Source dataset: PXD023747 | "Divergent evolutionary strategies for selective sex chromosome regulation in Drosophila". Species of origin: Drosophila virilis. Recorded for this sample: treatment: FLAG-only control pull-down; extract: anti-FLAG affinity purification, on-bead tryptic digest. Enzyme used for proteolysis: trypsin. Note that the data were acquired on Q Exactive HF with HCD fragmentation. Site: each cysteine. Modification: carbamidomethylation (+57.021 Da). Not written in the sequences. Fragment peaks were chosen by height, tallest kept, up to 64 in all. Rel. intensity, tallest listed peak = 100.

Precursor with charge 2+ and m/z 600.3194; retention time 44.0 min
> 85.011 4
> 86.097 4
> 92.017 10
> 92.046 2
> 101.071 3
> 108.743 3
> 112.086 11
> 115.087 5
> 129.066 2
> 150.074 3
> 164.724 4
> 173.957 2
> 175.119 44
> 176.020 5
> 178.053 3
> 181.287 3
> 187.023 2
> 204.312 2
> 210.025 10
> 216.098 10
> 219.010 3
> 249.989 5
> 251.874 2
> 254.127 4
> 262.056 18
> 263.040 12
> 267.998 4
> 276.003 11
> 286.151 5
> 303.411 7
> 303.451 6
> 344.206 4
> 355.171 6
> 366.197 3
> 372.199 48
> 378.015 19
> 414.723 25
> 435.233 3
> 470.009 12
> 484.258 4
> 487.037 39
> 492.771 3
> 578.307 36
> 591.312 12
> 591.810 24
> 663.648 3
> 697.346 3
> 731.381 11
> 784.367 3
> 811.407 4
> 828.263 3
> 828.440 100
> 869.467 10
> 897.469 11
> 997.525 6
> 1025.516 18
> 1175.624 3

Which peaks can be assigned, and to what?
[(86.097, "imm L/I"), (101.071, "imm Q"), (112.086, "imm R-17"), (175.119, "y1"), (216.098, "b2"), (286.151, "y2-17"), (344.206, "a3"), (355.171, "b3-17"), (366.197, "y6^2"), (372.199, "b3"), (414.723, "y7^2"), (484.258, "y8-17^2"), (492.771, "y8^2"), (591.312, "precursor-18^2"), (591.810, "precursor-17^2"), (697.346, "b6"), (731.381, "y6"), (784.367, "b7"), (811.407, "y7-17"), (828.440, "y7"), (869.467, "a8"), (897.469, "b8"), (997.525, "a9"), (1025.516, "b9")]

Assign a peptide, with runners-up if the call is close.
TNRPPMSLQR, confident, 99%